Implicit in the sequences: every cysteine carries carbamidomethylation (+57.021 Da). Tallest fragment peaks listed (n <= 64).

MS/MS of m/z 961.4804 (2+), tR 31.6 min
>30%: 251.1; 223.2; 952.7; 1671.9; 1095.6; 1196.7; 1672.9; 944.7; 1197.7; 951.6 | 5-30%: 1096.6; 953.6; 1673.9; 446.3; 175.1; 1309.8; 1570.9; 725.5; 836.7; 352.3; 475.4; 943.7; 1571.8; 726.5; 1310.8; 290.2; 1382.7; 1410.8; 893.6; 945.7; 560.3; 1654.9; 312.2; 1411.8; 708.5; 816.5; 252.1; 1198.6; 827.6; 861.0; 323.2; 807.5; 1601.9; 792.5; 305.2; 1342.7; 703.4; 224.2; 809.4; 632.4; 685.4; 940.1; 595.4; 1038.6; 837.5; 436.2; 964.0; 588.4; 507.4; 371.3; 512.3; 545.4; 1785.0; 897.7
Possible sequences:
1. HLTCTLTGSPEHLYHR: 99%
Modifications: only the fixed ones
Chemical formula: C83H128N26O25S
Mass error: +10.3 ppm
Intensity explained: 64%
Bond coverage: 14 of 15
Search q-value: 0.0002
Measured neutral mass: 1920.946 Da
Stretches of unproven order: P10-E11
Marked peaks:
| m/z | ion |
|---|---|
| 175.1 | y1 |
| 312.2 | y2 |
| 475.4 | y3 |
| 588.4 | y4 |
| 725.5 | y5 |
| 951.6 | y7 |
| 1038.6 | y8 |
| 1095.6 | y9 |
| 1196.7 | y10 |
| 1309.8 | y11 |
| 1410.8 | y12 |
| 1570.9 | y13 |
| 1671.9 | y14 |
| 836.7 | y14++ |
| 1785.0 | y15 |
| 251.1 | b2 |
| 352.3 | b3 |
| 512.3 | b4 |
| 726.5 | b6 |
| 827.6 | b7 |
| 1654.9 | y14-NH3 |
| 595.4 | b5-H2O |
| 809.4 | b7-H2O |
| 223.2 | a2 |
| 708.5 | b6-H2O or y5-NH3 |
| 952.7 | prec-H2O++ |
| 1096.6 | y9 iso1 |
| 1310.8 | y11 iso1 |
| 1411.8 | y12 iso1 |
| 1571.8 | y13 iso1 |
| 1672.9 | y14 iso1 |

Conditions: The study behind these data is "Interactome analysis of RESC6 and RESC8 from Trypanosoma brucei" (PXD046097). Sample source (organism): Trypanosoma brucei. Experimental condition: strain: procyclic form 29-13; material: mitochondrial extract; extract: streptavidin pulldown of biotinylated proteins; genotype: RESC8-TurboID, RESC14 RNAi. Proteins were proteolysed with trypsin. The fragmentation method was HCD, and the measurements were made on Orbitrap Fusion Lumos. Expect fragment mass errors of up to 0.5 m/z.